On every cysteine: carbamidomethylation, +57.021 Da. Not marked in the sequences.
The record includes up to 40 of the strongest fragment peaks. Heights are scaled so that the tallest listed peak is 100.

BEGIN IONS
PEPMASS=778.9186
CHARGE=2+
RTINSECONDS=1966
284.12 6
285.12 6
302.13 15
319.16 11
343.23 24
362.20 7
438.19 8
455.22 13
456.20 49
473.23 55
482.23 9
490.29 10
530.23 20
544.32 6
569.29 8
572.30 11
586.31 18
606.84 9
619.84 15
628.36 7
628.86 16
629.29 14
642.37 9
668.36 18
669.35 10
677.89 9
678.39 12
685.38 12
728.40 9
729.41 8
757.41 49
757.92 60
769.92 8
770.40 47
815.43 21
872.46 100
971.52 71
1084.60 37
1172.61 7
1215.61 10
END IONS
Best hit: DSVK(carb)IVGSTHFPVK (90%)
Mods: carbamylation on K4
Elemental formula: C70H113N19O21
Precursor error: -8.5 ppm
Share of listed intensity explained: 68%
Bonds covered: 9 of 13
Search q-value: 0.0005
Neutral mass: 1555.823 Da
Order not fixed by the main ion series: D1-S2, T9-H10, P12-K14
Fragment matches:
* 343.23 = y3+ +PVK
* 490.29 = y4+ +F
* 728.40 = y6+ +TH
* 815.43 = y7+ +S
* 872.46 = y8+ +G
* 971.52 = y9+ +V
* 1084.60 = y10+ +I
* 628.36 = y11++ +K(carb)
* 677.89 = y12++ +V
* 302.13 = b3+ +DSV
* 473.23 = b4+ +K(carb)
* 586.31 = b5+ +I
* 685.38 = b6+ +V
* 619.84 = y11-NH3++
* 284.12 = b3-H2O+
* 455.22 = b4-H2O+
* 456.20 = b4-NH3+
* 569.29 = b5-NH3+
* 668.36 = b6-NH3+
* 769.92 = parent-H2O++
* 770.40 = parent-NH3++
* 678.39 = y12++ iso1

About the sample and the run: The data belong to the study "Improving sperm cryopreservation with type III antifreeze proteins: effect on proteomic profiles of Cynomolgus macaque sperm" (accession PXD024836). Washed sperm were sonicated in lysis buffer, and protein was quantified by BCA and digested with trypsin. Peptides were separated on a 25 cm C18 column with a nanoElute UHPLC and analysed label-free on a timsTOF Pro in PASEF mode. For digestion, trypsin was used. The measurements were made on timsTOF Pro.